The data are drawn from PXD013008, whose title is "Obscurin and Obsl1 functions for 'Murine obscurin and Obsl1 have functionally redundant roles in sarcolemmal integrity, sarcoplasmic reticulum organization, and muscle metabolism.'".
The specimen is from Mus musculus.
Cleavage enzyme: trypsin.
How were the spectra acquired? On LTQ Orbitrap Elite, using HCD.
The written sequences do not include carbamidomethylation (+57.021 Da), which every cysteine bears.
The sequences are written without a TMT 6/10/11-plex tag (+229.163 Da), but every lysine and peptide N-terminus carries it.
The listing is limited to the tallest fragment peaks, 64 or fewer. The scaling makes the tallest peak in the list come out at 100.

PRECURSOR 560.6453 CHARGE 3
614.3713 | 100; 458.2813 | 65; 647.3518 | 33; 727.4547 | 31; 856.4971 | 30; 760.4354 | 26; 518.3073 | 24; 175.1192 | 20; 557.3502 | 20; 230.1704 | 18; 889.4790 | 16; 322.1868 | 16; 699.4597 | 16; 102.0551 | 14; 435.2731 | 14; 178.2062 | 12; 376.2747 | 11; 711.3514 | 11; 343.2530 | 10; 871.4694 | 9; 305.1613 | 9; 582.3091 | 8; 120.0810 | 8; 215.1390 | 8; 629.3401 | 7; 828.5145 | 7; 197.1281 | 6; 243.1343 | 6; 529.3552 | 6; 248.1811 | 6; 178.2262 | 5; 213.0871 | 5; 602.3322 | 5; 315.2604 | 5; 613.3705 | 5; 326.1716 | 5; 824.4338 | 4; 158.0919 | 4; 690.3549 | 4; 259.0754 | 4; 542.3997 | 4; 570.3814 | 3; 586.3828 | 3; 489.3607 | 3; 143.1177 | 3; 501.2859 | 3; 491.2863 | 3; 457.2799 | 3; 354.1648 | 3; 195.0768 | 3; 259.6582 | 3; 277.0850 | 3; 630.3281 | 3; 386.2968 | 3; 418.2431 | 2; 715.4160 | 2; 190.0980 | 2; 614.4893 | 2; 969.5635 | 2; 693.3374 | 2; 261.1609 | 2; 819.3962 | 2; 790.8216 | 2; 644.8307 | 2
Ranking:
* LDVGLELEM[Oxidation]LFR, probability 99%
Mods: oxidation on M9
Chemical formula: C73[13C]4H127N16[15N]O22S
Theoretical neutral mass: 1678.9167 Da
Precursor error: -1.6 ppm
Share of listed intensity explained: 79%
Bonds covered: 11 of 11
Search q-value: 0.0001
From protein: Sarcalumenin (Srl, Q7TQ48)
Location: 229-240
Species: Mus musculus
Observed mass: 1678.914 Da
Order not fixed by the main ion series: none
Assigned peaks: immonium E = 102.0551 | immonium F = 120.0810 | y1-NH3 = 158.0919 | y1 = 175.1192 | internal LE-CO = 215.1390 | intact tag = 230.1704 | internal LE = 243.1343 | internal EM[Oxidation]-H2O = 259.0754 | internal LF = 261.1609 | internal EM[Oxidation] = 277.0850 | y2-NH3 = 305.1613 | a1 = 315.2604 | y2 = 322.1868 | b1 = 343.2530 | y3-NH3 = 418.2431 | y3 = 435.2731 | b2 = 458.2813 | y4-CH4SO = 518.3073 | a3 = 529.3552 | b3 = 557.3502 | y4 = 582.3091 | b4 = 614.3713 | y5-CH4SO = 647.3518 | y5-H2O = 693.3374 | a5 = 699.4597 | y5 = 711.3514 | b5 = 727.4547 | y6-CH4SO = 760.4354 | y6 = 824.4338 | b6 = 856.4971 | y7-CH4SO = 889.4790